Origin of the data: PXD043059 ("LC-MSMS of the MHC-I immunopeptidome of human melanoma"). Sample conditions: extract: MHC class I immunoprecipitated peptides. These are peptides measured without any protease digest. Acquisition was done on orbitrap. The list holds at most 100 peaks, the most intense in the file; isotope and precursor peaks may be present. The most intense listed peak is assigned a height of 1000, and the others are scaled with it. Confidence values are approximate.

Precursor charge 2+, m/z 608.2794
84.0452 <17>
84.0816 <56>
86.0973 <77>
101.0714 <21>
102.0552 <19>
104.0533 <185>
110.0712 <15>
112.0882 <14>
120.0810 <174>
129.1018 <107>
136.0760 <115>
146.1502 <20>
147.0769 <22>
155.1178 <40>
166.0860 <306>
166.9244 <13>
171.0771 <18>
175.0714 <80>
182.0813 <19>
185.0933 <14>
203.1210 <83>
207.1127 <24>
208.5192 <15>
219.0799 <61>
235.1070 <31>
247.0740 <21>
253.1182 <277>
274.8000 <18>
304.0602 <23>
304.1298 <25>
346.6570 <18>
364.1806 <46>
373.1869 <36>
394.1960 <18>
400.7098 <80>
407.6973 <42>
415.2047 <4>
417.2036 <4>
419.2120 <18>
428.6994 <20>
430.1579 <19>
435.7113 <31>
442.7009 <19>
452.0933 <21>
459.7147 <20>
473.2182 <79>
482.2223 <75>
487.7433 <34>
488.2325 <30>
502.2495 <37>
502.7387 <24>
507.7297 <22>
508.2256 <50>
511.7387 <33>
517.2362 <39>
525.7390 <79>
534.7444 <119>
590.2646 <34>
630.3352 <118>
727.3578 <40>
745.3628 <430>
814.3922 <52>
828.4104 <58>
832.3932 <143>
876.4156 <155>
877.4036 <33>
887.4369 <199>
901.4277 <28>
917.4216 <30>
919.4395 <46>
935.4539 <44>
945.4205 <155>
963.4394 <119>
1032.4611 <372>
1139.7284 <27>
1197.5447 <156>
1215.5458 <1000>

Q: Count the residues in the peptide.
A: Residue count: 10.

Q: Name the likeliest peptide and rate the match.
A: VMRDKDMSSF [secure, 99%]

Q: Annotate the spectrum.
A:
m/z 1215.5458: parent+
m/z 745.3628: b6+
m/z 1032.4611: b9-H2O+
m/z 166.0860: y1+
m/z 253.1182: y2+
m/z 104.0533: immonium M
m/z 120.0810: immonium F
m/z 945.4205: b8-H2O+
m/z 963.4394: b8+
m/z 630.3352: b5+
m/z 203.1210: a2+
m/z 175.0714: internal SS
m/z 473.2182: b8-H2O++
m/z 525.7390: b9++
m/z 482.2223: b8++
m/z 219.0799: internal MS
m/z 84.0816: immonium K-NH3
m/z 364.1806: b6-H2O++
m/z 727.3578: b6-H2O+
m/z 502.2495: b4+
m/z 373.1869: b6++
m/z 235.1070: y2-H2O+
m/z 147.0769: internal SS-CO
m/z 247.0740: internal DM
m/z 112.0882: immonium R-NH3

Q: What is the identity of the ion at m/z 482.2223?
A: Assignment for m/z 482.2223: b8++, i.e. the first 8 residues (VMRDKDMS), charge 2+.

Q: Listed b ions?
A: b4, b5, b6, b8 and b9.